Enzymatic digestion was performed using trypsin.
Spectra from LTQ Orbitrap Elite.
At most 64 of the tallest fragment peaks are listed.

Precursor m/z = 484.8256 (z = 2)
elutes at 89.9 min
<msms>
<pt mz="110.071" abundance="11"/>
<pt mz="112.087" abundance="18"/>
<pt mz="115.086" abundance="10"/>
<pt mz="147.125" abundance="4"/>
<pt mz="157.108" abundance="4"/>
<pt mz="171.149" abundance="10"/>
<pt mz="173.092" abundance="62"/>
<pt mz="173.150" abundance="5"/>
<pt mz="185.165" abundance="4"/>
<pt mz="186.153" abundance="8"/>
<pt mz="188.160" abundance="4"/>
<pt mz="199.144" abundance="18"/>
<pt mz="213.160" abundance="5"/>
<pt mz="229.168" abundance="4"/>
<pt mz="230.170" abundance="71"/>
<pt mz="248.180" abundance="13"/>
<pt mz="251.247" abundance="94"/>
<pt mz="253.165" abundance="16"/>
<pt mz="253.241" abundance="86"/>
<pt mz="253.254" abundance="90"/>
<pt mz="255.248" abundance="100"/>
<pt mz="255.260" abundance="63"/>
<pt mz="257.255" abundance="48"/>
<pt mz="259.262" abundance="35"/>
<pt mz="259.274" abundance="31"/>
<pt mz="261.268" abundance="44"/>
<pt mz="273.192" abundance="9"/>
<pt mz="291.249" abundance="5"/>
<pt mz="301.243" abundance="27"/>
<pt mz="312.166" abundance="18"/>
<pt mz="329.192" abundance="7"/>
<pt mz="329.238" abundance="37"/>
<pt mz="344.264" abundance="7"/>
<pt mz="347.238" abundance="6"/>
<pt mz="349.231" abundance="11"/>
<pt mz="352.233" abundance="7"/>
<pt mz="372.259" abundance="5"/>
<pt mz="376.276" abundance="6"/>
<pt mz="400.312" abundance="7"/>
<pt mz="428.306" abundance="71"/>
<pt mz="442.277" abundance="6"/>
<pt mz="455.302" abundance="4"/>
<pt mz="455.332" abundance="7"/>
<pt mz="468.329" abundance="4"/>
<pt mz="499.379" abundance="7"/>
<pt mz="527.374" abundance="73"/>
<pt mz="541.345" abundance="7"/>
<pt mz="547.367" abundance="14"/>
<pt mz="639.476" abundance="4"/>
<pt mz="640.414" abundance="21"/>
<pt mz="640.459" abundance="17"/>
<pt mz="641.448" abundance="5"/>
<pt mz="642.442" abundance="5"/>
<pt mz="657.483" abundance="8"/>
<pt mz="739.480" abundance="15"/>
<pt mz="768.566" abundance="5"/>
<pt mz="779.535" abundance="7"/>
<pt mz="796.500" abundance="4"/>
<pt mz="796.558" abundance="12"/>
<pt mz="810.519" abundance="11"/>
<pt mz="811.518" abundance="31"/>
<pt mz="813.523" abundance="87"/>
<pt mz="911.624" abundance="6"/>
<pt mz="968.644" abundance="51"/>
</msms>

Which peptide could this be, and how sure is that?
(+229.16)-VVVLGPR
Estimated confidence: 0.95
Could also be: none in contention

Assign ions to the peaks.
b(3) at 527.374; intact tag at 230.170; b(2) at 428.306; prec at 968.644; b(1) at 329.238; a(1) at 301.243; y(6) at 640.414; y(3)-NH3 at 312.166; Imm-R-NH3 at 112.087; b(4) at 640.459; a(3) at 499.379; a(2) at 400.312; y(5) at 541.345; y(3) at 329.192; y(4) at 442.277; y(1)-H2O at 157.108

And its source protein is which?
B box-type domain-containing protein (MGAL_10B052198, A0A8B6BTD7), residues 453 to 459.

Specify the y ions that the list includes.
y3, y4, y5 and y6.

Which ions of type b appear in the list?
b1, b2, b3 and b4.